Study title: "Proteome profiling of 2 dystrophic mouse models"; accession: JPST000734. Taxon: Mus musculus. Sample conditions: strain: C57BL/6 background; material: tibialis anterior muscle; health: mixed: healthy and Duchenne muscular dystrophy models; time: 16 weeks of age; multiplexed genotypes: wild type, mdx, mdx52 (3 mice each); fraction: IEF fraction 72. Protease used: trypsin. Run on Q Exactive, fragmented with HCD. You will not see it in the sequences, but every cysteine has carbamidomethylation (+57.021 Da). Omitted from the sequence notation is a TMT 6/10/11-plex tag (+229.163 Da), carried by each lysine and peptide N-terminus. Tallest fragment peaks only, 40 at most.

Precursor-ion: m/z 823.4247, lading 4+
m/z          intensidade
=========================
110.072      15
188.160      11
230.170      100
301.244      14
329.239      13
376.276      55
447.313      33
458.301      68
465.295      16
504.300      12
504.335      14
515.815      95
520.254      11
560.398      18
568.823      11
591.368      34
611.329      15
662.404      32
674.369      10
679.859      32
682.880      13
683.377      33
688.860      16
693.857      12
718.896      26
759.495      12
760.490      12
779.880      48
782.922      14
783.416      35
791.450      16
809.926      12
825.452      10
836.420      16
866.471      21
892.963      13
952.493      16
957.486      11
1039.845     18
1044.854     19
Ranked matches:
1. VNKECCHGDLLECADDRAELAK [0.99]
Modifications: only the fixed ones; Bond coverage: 10 of 21; From protein: Albumin (Alb, P07724); Residues: 265-286; Neutral mass: 3289.670 Da; Order not shown by the fragments: N2-E4, C5-H7, G8-D9, C13-E19
Assigned peaks:
- immonium H, 110.072
- intact tag, 230.170
- a1, 301.244
- b1, 329.239
- y1, 376.276
- y2, 447.313
- b4++, 465.295
- b9+++, 520.254
- y3, 560.398
- b7++, 693.857
- b9++, 779.880
- b10++, 836.420
- b11++, 892.963
- b12++, 957.486